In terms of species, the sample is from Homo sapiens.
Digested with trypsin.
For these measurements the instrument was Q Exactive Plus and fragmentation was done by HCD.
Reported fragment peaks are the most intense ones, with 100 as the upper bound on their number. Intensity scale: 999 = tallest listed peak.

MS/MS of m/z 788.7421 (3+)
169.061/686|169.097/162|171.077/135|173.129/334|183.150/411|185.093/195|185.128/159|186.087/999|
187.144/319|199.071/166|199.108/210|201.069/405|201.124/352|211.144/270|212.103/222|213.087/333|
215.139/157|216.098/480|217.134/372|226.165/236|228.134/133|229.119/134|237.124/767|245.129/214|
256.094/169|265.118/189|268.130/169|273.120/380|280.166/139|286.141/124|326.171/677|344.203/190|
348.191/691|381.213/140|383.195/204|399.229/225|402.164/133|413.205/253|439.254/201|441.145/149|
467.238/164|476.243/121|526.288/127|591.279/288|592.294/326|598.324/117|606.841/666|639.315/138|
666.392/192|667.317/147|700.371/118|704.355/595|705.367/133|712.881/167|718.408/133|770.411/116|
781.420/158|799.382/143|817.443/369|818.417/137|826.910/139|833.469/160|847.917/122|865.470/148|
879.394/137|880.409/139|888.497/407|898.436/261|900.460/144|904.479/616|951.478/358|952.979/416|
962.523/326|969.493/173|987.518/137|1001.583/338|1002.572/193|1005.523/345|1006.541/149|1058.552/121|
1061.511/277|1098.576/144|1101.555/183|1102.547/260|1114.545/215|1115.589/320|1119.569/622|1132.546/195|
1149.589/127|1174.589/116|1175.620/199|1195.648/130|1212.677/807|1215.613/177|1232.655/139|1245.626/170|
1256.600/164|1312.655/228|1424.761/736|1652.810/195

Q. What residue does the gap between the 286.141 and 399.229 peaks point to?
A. The residue matching the gap of 113.088 is leucine or isoleucine (L/I), residue mass 113.084.

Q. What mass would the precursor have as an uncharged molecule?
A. With 1.00728 as the proton mass, (m/z − 1.00728) × 3 = 2363.204 Da.

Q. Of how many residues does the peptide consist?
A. Residue count: 21.

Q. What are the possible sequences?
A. TPSLPAVDTSYINTSLIQDYR(+10)
Conf.: confident

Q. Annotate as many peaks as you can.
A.
  185.128 y1
  348.191 y2
  591.279 y4
  704.355 y5
  817.443 y6
  904.479 y7
  1005.523 y8
  1119.569 y9
  1232.655 y10
  199.108 b2
  286.141 b3
  399.229 b4
  666.392 b7
  781.420 b8
  969.493 b10
  1132.546 b11
  1245.626 b12
  987.518 y8-H2O
  1101.555 y9-H2O
  1102.547 y9-NH3
  1215.613 y10-NH3
  268.130 b3-H2O
  381.213 b4-H2O
  951.478 b10-H2O
  1114.545 b11-H2O
  383.195 internal PAVD

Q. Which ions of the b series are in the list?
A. b2, b3, b4, b7, b8, b10, b11 and b12.